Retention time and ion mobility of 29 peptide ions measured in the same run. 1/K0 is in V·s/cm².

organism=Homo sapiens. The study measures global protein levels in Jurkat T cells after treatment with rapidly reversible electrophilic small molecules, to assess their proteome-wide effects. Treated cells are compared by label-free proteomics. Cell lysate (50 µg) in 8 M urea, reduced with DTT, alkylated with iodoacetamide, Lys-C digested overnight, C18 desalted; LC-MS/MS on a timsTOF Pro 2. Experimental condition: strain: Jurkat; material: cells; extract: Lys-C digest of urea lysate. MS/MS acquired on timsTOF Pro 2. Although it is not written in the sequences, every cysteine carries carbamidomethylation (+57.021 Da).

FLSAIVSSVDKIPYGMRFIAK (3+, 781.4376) RT 43.6 min; 1/K0 = 1.031
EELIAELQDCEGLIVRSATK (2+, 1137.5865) RT 42.7 min; 1/K0 = 1.235
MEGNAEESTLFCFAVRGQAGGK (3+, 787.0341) RT 36.6 min; 1/K0 = 0.985
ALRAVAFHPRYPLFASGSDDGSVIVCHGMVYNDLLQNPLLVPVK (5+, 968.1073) RT 44.2 min; 1/K0 = 1.124
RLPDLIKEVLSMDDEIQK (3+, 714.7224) RT 47.3 min; 1/K0 = 0.940
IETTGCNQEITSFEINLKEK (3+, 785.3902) RT 34.1 min; 1/K0 = 0.994
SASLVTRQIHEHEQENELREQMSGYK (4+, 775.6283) RT 25.6 min; 1/K0 = 0.931
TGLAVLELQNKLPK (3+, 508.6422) RT 35.9 min; 1/K0 = 0.798
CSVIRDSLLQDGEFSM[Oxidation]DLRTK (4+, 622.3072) RT 33.5 min; 1/K0 = 0.895
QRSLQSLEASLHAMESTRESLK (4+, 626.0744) RT 33.5 min; 1/K0 = 0.861
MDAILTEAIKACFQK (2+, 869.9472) RT 39.3 min; 1/K0 = 1.146
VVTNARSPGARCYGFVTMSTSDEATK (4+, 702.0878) RT 26.8 min; 1/K0 = 0.950
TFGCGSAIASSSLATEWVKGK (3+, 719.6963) RT 35.9 min; 1/K0 = 0.969
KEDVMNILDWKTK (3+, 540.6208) RT 34.6 min; 1/K0 = 0.818
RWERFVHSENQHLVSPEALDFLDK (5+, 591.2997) RT 35.0 min; 1/K0 = 0.863
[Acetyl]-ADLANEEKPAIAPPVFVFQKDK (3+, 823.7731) RT 40.2 min; 1/K0 = 1.083
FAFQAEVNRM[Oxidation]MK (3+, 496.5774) RT 29.8 min; 1/K0 = 0.787
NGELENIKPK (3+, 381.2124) RT 20.0 min; 1/K0 = 0.714
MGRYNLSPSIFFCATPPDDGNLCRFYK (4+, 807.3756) RT 41.4 min; 1/K0 = 0.854
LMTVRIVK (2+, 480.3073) RT 25.8 min; 1/K0 = 0.821
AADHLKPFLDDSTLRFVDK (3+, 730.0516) RT 34.3 min; 1/K0 = 0.926
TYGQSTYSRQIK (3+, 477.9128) RT 18.4 min; 1/K0 = 0.760
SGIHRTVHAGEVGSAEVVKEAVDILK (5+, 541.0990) RT 33.6 min; 1/K0 = 0.854
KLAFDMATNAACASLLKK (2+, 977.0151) RT 33.0 min; 1/K0 = 1.226
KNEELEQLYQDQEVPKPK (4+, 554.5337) RT 27.8 min; 1/K0 = 0.808
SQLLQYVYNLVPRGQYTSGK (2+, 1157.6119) RT 44.2 min; 1/K0 = 1.271
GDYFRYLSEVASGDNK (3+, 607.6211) RT 36.9 min; 1/K0 = 0.844
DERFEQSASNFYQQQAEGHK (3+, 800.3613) RT 27.1 min; 1/K0 = 0.976
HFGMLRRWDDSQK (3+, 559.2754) RT 24.4 min; 1/K0 = 0.805